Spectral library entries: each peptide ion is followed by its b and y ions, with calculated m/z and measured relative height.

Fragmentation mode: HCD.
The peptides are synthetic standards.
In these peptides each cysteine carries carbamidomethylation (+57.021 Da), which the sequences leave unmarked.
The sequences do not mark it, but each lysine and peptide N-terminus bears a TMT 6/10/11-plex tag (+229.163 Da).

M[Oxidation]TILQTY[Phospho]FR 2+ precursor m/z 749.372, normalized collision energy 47
175.119 [999] = y1
322.187 [230] = y2
377.206 [110] = b1
478.253 [130] = b2
565.217 [190] = y3
591.337 [120] = b3
666.265 [160] = y4
704.421 [60] = b4
907.407 [150] = y6
1020.491 [509] = y7
1121.539 [80] = y8

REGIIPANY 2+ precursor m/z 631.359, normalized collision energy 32
182.081 [110] = y1
296.124 [300] = y2
343.213 [110] = b4^2
367.161 [40] = y3
386.271 [120] = b1
399.755 [420] = b5^2
448.282 [470] = b6^2
464.214 [549] = y4
483.800 [490] = b7^2
515.314 [30] = b2
540.822 [929] = b8^2
572.335 [50] = b3
577.298 [50] = y5
685.419 [430] = b4
798.503 [999] = b5
895.556 [30] = b6
966.593 [280] = b7
1080.636 [150] = b8

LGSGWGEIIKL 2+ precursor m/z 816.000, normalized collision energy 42
343.254 [659] = b1
400.276 [350] = b2
487.308 [350] = b3
489.360 [829] = y2
544.329 [370] = b4
602.444 [480] = y3
715.528 [220] = y4
730.409 [220] = b5
750.453 [140] = b10^2
787.430 [260] = b6
844.570 [70] = y5
901.592 [220] = y6
916.473 [999] = b7
1029.557 [440] = b8
1087.671 [60] = y7
1142.641 [190] = b9
1144.693 [70] = y8
1231.725 [40] = y9
1288.746 [160] = y10

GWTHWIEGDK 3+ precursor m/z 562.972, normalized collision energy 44
287.192 [250] = b1
356.192 [140] = b4^2
376.276 [539] = y1
449.232 [50] = b5^2
473.271 [549] = b2
491.303 [70] = y2
548.324 [320] = y3
574.319 [999] = b3
677.367 [420] = y4
711.378 [420] = b4
790.451 [200] = y5
976.530 [30] = y6

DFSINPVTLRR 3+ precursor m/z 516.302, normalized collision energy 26
175.119 [569] = y1
273.180 [70] = y4^2
331.220 [40] = y2
345.197 [150] = b1
371.240 [699] = y6^2
428.262 [230] = y7^2
444.304 [90] = y3
484.804 [50] = y8^2
492.266 [160] = b2
528.320 [340] = y9^2
545.352 [619] = y4
579.298 [679] = b3
601.854 [300] = y10^2
644.420 [110] = y5
686.893 [729] = b10^2
692.382 [619] = b4
741.473 [330] = y6
806.425 [999] = b5

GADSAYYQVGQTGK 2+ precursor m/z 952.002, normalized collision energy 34
287.192 [110] = b1
358.229 [140] = b2
376.276 [190] = y1
433.297 [370] = y2
473.256 [999] = b3
534.345 [340] = y3
560.288 [200] = b4
631.325 [330] = b5
662.403 [100] = y4
719.425 [549] = y5
794.388 [320] = b6
818.493 [210] = y6
946.552 [150] = y7
957.452 [170] = b7
1085.510 [210] = b8
1109.615 [130] = y8
1184.578 [130] = b9
1241.600 [30] = b10
1272.679 [70] = y9
1343.716 [20] = y10
1369.659 [30] = b11
1430.748 [70] = y11
1470.706 [10] = b12
1545.775 [10] = y12

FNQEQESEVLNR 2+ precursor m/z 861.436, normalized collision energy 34
175.119 [999] = y1
289.162 [260] = y2
377.239 [919] = b1
402.246 [310] = y3
491.282 [579] = b2
501.314 [839] = y4
619.340 [480] = b3
630.357 [130] = y5
717.389 [709] = y6
748.383 [719] = b4
846.432 [330] = y7
876.441 [460] = b5
974.490 [440] = y8
1005.484 [539] = b6
1092.516 [190] = b7
1103.533 [290] = y9
1221.558 [789] = b8
1231.591 [220] = y10
1320.627 [400] = b9
1345.634 [529] = y11
1433.711 [170] = b10
1547.754 [210] = b11

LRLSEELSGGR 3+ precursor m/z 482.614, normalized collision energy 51
175.119 [999] = y1
232.140 [143] = y2
250.181 [234] = b2^2
289.162 [298] = y3
343.254 [661] = b1
350.239 [117] = b4^2
376.194 [804] = y4
414.761 [363] = b5^2
479.282 [221] = b6^2
489.278 [376] = y5
618.321 [208] = y6
747.363 [91] = y7
828.514 [104] = b5
834.395 [117] = y8

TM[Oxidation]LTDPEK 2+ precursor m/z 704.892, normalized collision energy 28
331.218 [110] = b1
376.276 [200] = y1
478.253 [40] = b2
505.318 [30] = y2
591.337 [20] = b3
602.371 [999] = y3
692.385 [10] = b4
717.398 [70] = y4
807.412 [200] = b5
818.446 [50] = y5
931.530 [30] = y6
1033.507 [20] = b7

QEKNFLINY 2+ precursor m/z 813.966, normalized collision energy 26
296.124 [60] = y2
358.229 [40] = b1
409.208 [20] = y3
479.790 [40] = b4^2
487.271 [40] = b2
553.324 [270] = b5^2
609.866 [799] = b6^2
666.408 [999] = b7^2
723.429 [649] = b8^2
844.529 [20] = b3
958.572 [20] = b4
1105.641 [30] = b5
1140.661 [20] = y7
1218.725 [70] = b6
1269.704 [20] = y8
1331.809 [40] = b7

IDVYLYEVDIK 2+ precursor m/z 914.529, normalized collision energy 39
343.254 [210] = b1
376.276 [430] = y1
458.281 [999] = b2
489.360 [639] = y2
557.350 [330] = b3
604.387 [140] = y3
703.455 [90] = y4
720.413 [320] = b4
832.498 [70] = y5
833.497 [200] = b5
995.561 [80] = y6
996.560 [100] = b6
1108.645 [40] = y7
1125.603 [90] = b7
1224.671 [30] = b8
1271.708 [30] = y8
1339.698 [60] = b9
1370.777 [20] = y9
1485.804 [10] = y10